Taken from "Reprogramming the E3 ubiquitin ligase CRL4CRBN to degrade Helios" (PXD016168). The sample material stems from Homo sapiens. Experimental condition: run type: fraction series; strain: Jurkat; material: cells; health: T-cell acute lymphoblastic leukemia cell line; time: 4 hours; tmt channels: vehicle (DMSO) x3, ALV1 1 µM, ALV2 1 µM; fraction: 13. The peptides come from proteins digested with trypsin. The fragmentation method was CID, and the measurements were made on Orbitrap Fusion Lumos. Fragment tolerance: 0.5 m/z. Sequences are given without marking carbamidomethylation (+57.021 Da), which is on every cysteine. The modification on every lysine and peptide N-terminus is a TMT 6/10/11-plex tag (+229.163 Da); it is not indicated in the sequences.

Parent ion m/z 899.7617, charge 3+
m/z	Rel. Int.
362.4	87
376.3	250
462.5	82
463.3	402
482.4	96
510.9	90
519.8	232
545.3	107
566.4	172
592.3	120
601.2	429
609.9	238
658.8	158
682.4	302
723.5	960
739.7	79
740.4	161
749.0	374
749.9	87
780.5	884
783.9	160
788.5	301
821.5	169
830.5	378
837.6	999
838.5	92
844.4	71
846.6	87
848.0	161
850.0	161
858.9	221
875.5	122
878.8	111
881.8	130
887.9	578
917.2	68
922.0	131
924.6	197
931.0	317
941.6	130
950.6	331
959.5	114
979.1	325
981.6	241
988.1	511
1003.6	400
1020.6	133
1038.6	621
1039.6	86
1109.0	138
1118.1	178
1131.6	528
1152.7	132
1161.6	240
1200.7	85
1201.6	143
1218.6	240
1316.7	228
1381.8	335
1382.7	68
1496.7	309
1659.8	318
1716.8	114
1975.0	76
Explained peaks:
376.3,y1
463.3,y2
723.5,y4
362.4,y4²⁺
780.5,y5
837.6,y6
924.6,y7
981.6,y8
1038.6,y9
519.8,y9²⁺
1201.6,y10
601.2,y10²⁺
1316.7,y11
658.8,y11²⁺
740.4,y12²⁺
783.9,y13²⁺
848.0,y14²⁺
545.3,b3
788.5,b5
875.5,b6
1003.6,b7
1131.6,b8
566.4,b8²⁺
1218.6,b9
609.9,b9²⁺
1381.8,b10
1496.7,b11
749.0,b11²⁺
1659.8,b12
830.5,b12²⁺
1716.8,b13
858.9,b13²⁺
887.9,b14²⁺
931.0,b15²⁺
959.5,b16²⁺
1975.0,b17
988.1,b17²⁺
1118.1,b19²⁺
1161.6,b20²⁺
1020.6,y9-H2O
1200.7,b9-H2O
682.4,b10-H2O²⁺
739.7,b11-H2O²⁺
821.5,b12-H2O²⁺
850.0,b13-H2O²⁺
922.0,b15-H2O²⁺
950.6,b16-H2O²⁺
979.1,b17-H2O²⁺
1109.0,b19-H2O²⁺
1152.7,b20-H2O²⁺
838.5,y6 isotope
1039.6,y9 isotope
1382.7,b10 isotope
Candidates, best first:
1. SIDDQSQQSYDYGGSGGPYSK [0.99]
Molecular formula: C110[13C]8H175N27[15N]2O43; Precursor mass error: +0.9 ppm; Matched intensity: 93%; Protein's organism: Homo sapiens; Precursor neutral mass: 2696.263 Da; Residues the ladder does not order: S1-D3, D4-Q5, P18-Y19